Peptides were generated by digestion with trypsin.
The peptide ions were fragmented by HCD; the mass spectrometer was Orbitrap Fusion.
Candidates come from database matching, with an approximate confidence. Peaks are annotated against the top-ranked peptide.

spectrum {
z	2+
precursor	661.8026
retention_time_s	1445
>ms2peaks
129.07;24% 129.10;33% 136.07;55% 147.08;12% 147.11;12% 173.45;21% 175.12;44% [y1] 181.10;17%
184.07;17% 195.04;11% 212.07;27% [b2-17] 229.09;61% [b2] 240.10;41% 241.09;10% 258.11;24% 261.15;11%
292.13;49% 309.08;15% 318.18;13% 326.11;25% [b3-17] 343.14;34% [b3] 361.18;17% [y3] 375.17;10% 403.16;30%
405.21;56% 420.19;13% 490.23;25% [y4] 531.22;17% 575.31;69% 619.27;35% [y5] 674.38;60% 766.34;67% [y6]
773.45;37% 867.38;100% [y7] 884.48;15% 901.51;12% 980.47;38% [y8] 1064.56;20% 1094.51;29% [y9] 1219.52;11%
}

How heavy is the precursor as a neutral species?
1321.591 Da [(m/z − 1.00728) × 2].

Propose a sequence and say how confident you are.
1. NNNLTFEEADR - 0.99
Probable co-eluting peptide: EQYQVVGISGNK, 2+, precursor 661.34. Ions: y1 at 147.11, b2 at 258.11, y2 at 261.15, y3 at 318.18, y4 at 405.21, y6 at 575.31, y7 at 674.38, y8 at 773.45, y9 at 901.51